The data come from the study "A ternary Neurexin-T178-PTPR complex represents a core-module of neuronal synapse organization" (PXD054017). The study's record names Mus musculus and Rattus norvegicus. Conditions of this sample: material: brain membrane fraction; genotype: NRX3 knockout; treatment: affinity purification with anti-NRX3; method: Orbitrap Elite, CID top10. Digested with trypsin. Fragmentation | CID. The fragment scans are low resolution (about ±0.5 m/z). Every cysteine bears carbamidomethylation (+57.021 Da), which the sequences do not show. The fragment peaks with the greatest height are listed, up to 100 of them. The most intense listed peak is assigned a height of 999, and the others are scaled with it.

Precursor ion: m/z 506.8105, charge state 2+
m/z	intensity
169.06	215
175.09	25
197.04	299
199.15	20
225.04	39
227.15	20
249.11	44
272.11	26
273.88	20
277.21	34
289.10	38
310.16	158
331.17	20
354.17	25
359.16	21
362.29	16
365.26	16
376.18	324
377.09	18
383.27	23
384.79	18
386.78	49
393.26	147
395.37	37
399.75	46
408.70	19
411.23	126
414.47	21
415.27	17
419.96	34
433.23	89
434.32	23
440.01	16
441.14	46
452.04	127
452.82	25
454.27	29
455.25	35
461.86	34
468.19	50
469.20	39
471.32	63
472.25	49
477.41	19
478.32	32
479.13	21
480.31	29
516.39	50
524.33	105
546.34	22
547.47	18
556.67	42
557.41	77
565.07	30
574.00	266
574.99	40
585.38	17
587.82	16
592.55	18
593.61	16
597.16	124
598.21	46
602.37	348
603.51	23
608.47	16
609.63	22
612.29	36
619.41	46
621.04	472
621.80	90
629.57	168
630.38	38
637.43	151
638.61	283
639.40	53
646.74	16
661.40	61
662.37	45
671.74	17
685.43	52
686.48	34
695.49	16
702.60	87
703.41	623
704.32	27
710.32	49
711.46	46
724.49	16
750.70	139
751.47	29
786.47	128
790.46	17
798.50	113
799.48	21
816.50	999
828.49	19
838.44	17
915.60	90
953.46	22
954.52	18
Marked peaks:
| m/z | ion |
|---|---|
| 175.09 | y1 |
| 289.10 | y2 |
| 376.18 | y3 |
| 602.37 | y5 |
| 703.41 | y6 |
| 816.50 | y7 |
| 915.60 | y8 |
| 197.04 | b2 |
| 310.16 | b3 |
| 411.23 | b4 |
| 524.33 | b5 |
| 637.43 | b6 |
| 724.49 | b7 |
| 272.11 | y2-NH3 |
| 359.16 | y3-NH3 |
| 471.32 | y4-H2O |
| 685.43 | y6-H2O |
| 798.50 | y7-H2O |
| 393.26 | b4-H2O |
| 619.41 | b6-H2O |
| 169.06 | a2 |
| 383.27 | a4 |
| 377.09 | y3 iso1 |
| 603.51 | y5 iso1 |
| 704.32 | y6 iso1 |
Putative peptide: PVLTLLSNR, 99%
Modifications: none | Elemental formula: C45H81N13O13 | Calculated monoisotopic mass: 1011.6077 Da | Precursor mass error: -1.2 ppm | Share of listed intensity explained: 51% | Cleavages seen: 8 of 8 | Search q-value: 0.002 | Order not fixed by the main ion series: none